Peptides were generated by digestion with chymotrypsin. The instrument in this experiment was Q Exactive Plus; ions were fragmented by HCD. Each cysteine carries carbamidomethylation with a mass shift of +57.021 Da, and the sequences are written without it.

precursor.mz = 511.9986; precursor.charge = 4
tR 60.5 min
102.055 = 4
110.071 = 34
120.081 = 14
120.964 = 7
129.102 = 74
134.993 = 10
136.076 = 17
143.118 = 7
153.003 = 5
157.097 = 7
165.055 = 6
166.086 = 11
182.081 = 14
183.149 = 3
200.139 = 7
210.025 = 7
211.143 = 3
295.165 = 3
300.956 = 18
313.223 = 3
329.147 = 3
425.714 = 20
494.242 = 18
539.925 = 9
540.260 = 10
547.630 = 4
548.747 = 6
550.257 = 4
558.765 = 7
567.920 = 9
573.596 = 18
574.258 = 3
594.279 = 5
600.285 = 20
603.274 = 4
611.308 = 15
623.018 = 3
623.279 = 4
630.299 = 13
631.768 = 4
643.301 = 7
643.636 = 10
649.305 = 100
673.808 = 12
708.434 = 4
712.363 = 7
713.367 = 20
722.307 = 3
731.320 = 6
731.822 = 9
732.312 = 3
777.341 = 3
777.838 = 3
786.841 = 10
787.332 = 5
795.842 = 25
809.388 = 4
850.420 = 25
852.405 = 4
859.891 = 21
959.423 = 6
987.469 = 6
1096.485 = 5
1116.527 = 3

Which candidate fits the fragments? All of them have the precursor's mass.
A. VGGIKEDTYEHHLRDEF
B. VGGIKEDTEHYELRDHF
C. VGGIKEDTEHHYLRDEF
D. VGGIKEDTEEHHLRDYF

Choose D, VGGIKEDTEEHHLRDYF. The matched b and y ions number 10 for A, 12 for B, 12 for C and 18 for D.

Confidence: confident
Annotated peaks: 166.086 -> y1+; 329.147 -> y2+; 713.367 -> y5+; 850.420 -> y6+; 425.714 -> y6++; 987.469 -> y7+; 494.242 -> y7++; 1116.527 -> y8+; 558.765 -> y8++; 623.279 -> y9++; 673.808 -> y10++; 731.320 -> y11++; 795.842 -> y12++; 859.891 -> y13++; 573.596 -> y13+++; 630.299 -> y15+++; 649.305 -> y16+++; 157.097 -> b2+; 786.841 -> y12-H2O++; 787.332 -> y12-NH3++; 129.102 -> a2+; 102.055 -> imm E; 110.071 -> imm H; 120.081 -> imm F; 136.076 -> imm Y; 731.822 -> y11++ isotope